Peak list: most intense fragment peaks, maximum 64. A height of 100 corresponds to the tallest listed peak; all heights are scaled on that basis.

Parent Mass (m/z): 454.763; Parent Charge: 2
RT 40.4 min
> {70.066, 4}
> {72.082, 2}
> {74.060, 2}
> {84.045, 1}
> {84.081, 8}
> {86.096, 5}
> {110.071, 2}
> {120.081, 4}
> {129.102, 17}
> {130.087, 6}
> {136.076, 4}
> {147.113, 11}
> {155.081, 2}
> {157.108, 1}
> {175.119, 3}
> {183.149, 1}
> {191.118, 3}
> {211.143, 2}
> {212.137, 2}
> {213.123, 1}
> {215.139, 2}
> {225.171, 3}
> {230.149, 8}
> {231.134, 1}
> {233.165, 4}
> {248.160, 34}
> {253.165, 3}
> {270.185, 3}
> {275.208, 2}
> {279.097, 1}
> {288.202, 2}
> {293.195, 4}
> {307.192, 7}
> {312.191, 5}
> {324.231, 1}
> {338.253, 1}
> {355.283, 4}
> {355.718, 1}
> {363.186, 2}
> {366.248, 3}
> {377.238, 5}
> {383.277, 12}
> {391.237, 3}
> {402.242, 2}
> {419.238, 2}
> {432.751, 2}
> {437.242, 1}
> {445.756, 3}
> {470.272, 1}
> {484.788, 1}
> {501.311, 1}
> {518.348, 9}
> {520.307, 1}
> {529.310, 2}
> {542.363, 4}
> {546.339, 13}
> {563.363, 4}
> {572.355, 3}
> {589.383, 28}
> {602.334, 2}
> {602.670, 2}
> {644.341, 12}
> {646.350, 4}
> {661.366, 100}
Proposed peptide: RLIYDTK (0.95)
Monoisotopic mass: 907.5127 Da
Protein match: Small ribosomal subunit protein eS4 (Rps4x, P62702)
Protein positions: 100-106
Fragment ions: y1+ 147.113, y2+ 248.160, y3+ 363.186, b3+ 383.277, b4+ 546.339, b5+ 661.366, y1-H2O+ 129.102, y1-NH3+ 130.087, y2-H2O+ 230.149, y2-NH3+ 231.134, b2-NH3+ 253.165, b3-NH3+ 366.248, b4-NH3+ 529.310, b5-NH3+ 644.341, a3+ 355.283, a4+ 518.348, parent-H2O++ 445.756, internal-YD 279.097, imm. T 74.060, imm. K-NH3 84.081, imm. L/I 86.096, imm. Y 136.076

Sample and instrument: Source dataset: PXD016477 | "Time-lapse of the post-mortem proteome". The sample under study is from Mus musculus. Recorded for this sample: strain: CBB6F1; material: mandible (dentary); genotype: wild type; treatment: post-mortem at 21 °C; time: 24 h post-mortem. Proteins were cut into peptides with trypsin. Acquired on Q Exactive.